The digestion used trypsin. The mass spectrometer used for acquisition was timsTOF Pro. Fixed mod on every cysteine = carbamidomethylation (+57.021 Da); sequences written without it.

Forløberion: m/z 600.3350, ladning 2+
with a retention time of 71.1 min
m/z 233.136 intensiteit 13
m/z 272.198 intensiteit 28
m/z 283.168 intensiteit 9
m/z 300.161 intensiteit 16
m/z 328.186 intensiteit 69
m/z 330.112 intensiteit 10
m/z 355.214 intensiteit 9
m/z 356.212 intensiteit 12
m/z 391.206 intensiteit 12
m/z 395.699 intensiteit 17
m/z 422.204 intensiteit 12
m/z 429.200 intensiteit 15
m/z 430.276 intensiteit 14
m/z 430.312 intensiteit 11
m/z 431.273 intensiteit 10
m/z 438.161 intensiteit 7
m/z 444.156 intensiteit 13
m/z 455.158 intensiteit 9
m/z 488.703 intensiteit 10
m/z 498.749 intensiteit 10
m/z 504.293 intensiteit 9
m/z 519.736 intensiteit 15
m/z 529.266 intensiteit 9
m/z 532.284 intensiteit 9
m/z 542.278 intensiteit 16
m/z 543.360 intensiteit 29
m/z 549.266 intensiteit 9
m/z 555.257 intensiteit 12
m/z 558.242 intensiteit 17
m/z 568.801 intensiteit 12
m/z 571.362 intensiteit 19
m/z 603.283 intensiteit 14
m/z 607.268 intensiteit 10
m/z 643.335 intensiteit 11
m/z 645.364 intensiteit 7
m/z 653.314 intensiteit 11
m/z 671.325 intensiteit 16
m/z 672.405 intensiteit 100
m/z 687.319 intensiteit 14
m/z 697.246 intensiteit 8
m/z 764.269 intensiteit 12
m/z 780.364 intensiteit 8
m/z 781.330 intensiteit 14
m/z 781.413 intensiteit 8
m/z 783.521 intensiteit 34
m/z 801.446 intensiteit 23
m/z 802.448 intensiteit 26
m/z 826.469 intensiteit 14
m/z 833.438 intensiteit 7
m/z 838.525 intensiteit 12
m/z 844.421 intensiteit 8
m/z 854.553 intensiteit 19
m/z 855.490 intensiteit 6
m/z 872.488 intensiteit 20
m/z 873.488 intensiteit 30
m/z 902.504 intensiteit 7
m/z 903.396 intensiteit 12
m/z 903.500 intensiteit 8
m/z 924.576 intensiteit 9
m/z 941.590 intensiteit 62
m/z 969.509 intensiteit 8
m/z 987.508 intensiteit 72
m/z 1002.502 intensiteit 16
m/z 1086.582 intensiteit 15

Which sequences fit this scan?
LVDAEELIAAR - 99%

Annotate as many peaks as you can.
328.186 (b3), 430.276 (y4), 543.360 (y5), 672.405 (y6), 801.446 (y7), 872.488 (y8), 969.509 (y9-H2O), 987.508 (y9), 1086.582 (y10)

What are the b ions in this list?
b3.